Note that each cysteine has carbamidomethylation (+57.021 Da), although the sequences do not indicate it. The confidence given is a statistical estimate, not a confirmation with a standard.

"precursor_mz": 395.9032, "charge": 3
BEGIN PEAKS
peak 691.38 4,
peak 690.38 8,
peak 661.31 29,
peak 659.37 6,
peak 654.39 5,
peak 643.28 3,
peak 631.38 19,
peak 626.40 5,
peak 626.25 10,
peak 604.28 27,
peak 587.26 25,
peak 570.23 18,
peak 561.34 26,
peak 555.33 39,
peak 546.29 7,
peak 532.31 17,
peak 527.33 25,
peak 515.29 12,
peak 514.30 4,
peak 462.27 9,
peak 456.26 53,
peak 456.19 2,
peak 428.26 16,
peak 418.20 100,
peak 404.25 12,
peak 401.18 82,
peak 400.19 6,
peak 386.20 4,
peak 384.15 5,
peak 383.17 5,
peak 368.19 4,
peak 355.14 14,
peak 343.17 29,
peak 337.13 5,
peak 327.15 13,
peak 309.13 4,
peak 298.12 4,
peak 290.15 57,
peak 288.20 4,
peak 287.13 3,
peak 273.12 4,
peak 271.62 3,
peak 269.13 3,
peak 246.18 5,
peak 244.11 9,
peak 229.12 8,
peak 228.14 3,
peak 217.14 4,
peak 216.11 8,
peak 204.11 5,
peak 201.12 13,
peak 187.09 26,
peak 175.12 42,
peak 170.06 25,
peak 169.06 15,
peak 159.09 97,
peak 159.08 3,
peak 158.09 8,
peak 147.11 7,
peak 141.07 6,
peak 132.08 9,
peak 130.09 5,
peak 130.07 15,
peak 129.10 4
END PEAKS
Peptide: RGELVVQSAVK (prob. 99%)
Modified residues: none; Theoretical neutral mass: 1184.6877 Da; Precursor error: +0.0 ppm; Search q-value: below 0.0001; Source protein: Ecdysteroid-phosphate phosphatase (LOC113498900, A0A7E5W3N1); Protein positions: 610-620; Measured neutral mass: 1184.688 Da
Annotated peaks: 147.11 (y1) | 246.18 (y2) | 404.25 (y4) | 532.31 (y5) | 631.38 (y6) | 343.17 (b3) | 456.26 (b4) | 555.33 (b5) | 654.39 (b6) | 129.10 (y1-H2O) | 130.09 (y1-NH3) | 514.30 (y5-H2O) | 515.29 (y5-NH3) | 428.26 (a4) | 527.33 (a5) | 626.40 (a6)

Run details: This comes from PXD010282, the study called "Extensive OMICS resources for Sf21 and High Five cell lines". Species in the dataset: Spodoptera frugiperda and Trichoplusia ni. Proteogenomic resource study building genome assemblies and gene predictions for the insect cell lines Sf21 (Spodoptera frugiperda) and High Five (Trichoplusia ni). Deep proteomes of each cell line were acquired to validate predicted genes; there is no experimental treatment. Sample details: strain: High Five; material: cells; extract: tryptic peptides, high pH reversed-phase prefractionated; method: MaxQuant Andromeda peak list, HCD FTMS. Protease for the digest: trypsin. The peak lists were processed by MaxQuant, which moves fragments of known charge to their 1+ m/z.